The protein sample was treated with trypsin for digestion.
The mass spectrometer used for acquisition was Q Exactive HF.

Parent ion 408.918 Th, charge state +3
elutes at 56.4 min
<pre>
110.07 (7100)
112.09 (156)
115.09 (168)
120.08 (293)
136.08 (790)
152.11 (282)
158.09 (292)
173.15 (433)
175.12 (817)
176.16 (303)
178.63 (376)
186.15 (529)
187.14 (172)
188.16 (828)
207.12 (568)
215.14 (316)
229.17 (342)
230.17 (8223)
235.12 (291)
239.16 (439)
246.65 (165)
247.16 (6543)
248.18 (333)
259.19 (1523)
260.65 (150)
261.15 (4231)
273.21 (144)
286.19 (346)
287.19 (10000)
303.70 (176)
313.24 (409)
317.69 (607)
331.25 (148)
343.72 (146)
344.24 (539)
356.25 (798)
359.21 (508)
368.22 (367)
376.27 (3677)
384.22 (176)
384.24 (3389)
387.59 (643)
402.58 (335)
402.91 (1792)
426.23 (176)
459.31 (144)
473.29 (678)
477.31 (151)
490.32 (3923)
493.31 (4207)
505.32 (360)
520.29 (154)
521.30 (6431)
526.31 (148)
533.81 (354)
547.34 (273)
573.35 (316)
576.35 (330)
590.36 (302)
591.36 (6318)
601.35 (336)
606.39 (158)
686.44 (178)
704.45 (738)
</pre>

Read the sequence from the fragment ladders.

Charge 3+ and m/z 408.918 put the neutral mass of the precursor at 1223.732 Da.

y ions in order from the C-terminus, measured from water plus a proton (19.018):
y1 376.27: +357.25 = K(+229.16)
y2 490.32: +114.05 = N
y3 591.36: +101.04 = T
y4 704.45: +113.09 = L/I
Between the last y ion and the whole peptide (MH+): 520.29 = a gap, perhaps Q + Y, after taking off the terminal +229.16

Starting from a proton (1.007), the b series reads from the N-terminus:
b1 287.19: +286.18 = G with the terminal +229.16
b2 384.24: +97.05 = P
b3 521.30: +137.06 = H

The matched peptide reads (tmt)-GPHLTNK(tmt) and has a calculated mass of 1223.739 Da. The ladders do not distinguish L from I.

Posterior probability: 99%
What each peak is:
- y1, 376.27
- y2, 490.32
- y3, 591.36
- y4, 704.45
- b1, 287.19
- b2, 384.24
- b3, 521.30
- b3^2, 261.15
- b4^2, 317.69
- b5^2, 368.22
- y2-17, 473.29
- y3-18, 573.35
- y4-18, 686.44
- y4-18^2, 343.72
- b5-18^2, 359.21
- a1, 259.19
- a2, 356.25
- a3, 493.31
- parent-18^3, 402.91
- int(LT-28), 187.14
- int(PH-28), 207.12
- int(LT), 215.14
- int(PH), 235.12
- imm(H), 110.07
- tag ion, 230.17